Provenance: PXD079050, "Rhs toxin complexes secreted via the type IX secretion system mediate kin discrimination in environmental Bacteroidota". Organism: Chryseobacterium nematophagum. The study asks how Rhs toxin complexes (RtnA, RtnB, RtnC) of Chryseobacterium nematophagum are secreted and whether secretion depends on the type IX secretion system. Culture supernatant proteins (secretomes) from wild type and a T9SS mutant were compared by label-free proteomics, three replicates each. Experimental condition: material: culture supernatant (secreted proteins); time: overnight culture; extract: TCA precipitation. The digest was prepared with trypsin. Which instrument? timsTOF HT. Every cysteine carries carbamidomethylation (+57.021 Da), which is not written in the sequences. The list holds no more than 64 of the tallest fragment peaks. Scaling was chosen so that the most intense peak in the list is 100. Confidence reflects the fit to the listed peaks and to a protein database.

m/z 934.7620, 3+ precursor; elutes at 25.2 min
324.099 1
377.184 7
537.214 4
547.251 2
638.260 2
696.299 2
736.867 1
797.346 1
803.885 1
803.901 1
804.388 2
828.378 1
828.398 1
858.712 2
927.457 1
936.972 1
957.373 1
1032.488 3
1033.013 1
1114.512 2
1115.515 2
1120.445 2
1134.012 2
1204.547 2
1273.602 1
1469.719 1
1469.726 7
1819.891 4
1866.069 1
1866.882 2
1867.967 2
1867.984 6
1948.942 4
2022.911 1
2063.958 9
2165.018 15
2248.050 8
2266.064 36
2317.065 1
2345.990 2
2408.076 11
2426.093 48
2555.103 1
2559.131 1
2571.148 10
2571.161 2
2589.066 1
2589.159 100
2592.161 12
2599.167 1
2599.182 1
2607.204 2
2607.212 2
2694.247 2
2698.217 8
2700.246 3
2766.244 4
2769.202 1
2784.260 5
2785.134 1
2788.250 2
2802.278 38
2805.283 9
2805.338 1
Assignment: NVYCTTDENVHPVGTTSVESGSHSPK
Probability: 99%
Lower-ranked matches: nothing close
Elemental formula: C116H180N34O45S | Calculated mass: 2801.2563 Da | Error: +2.8 ppm | Matched intensity: 76% | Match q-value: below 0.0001 | Protein: Alkaline phosphatase family protein (D1632_07150, A0A3M7LBP6)
Peak labels: 828.38 is y8; 927.46 is y9; 1273.60 is y13; 1469.73 is y15; 803.90 is y16++; 1819.89 is y18; 1948.94 is y19; 2063.96 is y20; 1032.49 is y20++; 2165.02 is y21; 2266.06 is y22; 2426.09 is y23; 2589.16 is y24; 377.18 is b3; 537.21 is b4; 638.26 is b5; 2559.13 is b24; 2248.05 is y22-H2O; 2408.08 is y23-H2O; 1204.55 is y23-H2O++; 2571.15 is y24-H2O; 2802.28 is prec; 324.10 is int(YC)